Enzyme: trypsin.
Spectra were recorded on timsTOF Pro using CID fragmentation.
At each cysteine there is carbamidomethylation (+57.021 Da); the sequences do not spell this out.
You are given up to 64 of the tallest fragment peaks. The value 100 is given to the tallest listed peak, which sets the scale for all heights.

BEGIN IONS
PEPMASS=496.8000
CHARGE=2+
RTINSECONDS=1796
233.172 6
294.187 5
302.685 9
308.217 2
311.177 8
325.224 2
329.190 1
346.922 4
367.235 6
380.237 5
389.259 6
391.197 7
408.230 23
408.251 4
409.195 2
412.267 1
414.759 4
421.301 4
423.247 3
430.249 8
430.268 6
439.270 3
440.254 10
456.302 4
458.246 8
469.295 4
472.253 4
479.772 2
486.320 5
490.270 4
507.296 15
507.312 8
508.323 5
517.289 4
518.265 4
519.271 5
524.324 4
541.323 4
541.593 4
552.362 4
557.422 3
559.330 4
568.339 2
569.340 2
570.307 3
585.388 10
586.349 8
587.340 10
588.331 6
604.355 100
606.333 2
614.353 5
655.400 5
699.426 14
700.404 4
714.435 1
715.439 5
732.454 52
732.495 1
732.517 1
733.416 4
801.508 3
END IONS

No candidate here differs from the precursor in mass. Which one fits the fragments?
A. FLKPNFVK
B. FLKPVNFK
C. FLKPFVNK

The answer is B, FLKPVNFK.

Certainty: 0.99
Peak annotations:
- 233.172: a2+
- 294.187: y2+
- 302.685: y5++
- 311.177: internal PVN
- 389.259: b3+
- 391.197: y3-NH3+
- 408.230: y3+
- 414.759: y7-NH3++
- 439.270: internal KPVN
- 458.246: internal PVNF
- 469.295: b4-NH3+
- 486.320: b4+
- 490.270: y4-NH3+
- 507.296: y4+
- 585.388: b5+
- 604.355: y5+
- 699.426: b6+
- 732.454: y6+